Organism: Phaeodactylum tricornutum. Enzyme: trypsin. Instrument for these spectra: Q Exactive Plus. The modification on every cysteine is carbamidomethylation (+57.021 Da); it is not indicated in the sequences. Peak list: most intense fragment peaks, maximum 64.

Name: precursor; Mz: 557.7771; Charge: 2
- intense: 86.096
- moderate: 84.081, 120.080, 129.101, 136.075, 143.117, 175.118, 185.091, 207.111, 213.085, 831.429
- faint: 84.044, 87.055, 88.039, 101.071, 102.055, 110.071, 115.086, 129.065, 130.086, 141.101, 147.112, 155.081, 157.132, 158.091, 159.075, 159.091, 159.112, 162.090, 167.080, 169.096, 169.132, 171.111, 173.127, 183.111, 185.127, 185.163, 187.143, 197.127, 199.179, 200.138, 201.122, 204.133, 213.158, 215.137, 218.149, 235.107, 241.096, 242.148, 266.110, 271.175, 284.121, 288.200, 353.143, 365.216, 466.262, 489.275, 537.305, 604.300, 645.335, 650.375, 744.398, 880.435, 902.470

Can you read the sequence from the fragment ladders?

Precursor m/z 557.7771, charge 2+, neutral mass 1113.540 Da.

y series, C-terminal end first, starting from the mass of water plus a proton (19.018):
y1 147.112: +128.094 = K
y2 218.149: +71.037 = A
y3 365.216: +147.067 = F
y4 466.262: +101.046 = T
y5 537.305: +71.043 = A
y6 650.375: +113.070 = L/I
y8 880.435: +230.060 = possibly D + D
The whole peptide (MH+) lies 234.11 above the last y ion, matching a gap, perhaps A + Y, or F + S, or H + P

Putting the steps together: (234.11 Da)(230.060 Da)LATFAK. This is not a full sequence. L stands for leucine or isoleucine, which have the same mass.

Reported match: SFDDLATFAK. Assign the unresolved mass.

234.11 Da is SF, whose residues add up to 234.100.
230.060 Da is DD, whose residues add up to 230.054.
The whole peptide comes to 1113.534 Da, against 1113.540 measured.

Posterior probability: 99%
Peak assignments: {"84.08": "imm K-NH3", "86.10": "imm L/I", "88.04": "imm D", "120.08": "imm F", "129.10": "y1-H2O", "130.09": "y1-NH3", "147.11": "y1", "200.14": "y2-H2O", "201.12": "y2-NH3", "207.11": "a2", "218.15": "y2", "235.11": "b2", "365.22": "y3", "466.26": "y4", "537.31": "y5", "650.38": "y6", "880.44": "y8"}